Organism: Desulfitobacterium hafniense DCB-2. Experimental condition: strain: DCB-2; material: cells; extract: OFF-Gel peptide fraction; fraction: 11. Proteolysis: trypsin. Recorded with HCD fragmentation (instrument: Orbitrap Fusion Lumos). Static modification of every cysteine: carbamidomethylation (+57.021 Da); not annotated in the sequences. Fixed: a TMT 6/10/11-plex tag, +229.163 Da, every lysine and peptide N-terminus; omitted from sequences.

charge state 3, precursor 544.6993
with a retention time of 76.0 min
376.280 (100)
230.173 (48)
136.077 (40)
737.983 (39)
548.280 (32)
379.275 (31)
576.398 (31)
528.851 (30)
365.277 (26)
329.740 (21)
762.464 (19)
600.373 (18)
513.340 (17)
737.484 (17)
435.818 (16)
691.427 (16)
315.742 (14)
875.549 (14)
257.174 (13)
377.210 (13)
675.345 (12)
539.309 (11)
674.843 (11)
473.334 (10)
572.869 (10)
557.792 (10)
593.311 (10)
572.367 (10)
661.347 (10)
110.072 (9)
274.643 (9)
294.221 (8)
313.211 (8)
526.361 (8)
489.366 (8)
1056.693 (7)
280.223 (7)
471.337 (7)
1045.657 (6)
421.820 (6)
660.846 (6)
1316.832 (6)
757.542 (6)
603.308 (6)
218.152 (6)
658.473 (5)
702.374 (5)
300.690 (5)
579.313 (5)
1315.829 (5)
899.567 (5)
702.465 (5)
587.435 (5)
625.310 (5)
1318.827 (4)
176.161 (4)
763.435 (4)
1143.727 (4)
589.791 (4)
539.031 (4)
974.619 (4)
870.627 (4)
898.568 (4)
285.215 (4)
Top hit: KAVLADSIK (very strong, 99%)
PTMs: only the fixed ones; Molecular formula: C66[13C]12H137N14[15N]3O19; Calculated mass: 1631.0590 Da; Matched intensity: 48%; Bond coverage: 8 of 8; Measured neutral mass: 1631.076 Da; Order not fixed by the main ion series: none
Ions assigned: 376.280 is y1, 489.366 is y2, 576.398 is y3, 691.427 is y4, 762.464 is y5, 875.549 is y6, 974.619 is y7, 1045.657 is y8, 587.435 is b1, 294.221 is b1 2+, 658.473 is b2, 329.740 is b2 2+, 757.542 is b3, 379.275 is b3 2+, 870.627 is b4, 435.818 is b4 2+, 471.337 is b5 2+, 1056.693 is b6, 528.851 is b6 2+, 1143.727 is b7, 572.367 is b7 2+, 230.173 is tag ion, 572.869 is b7 2+ isotope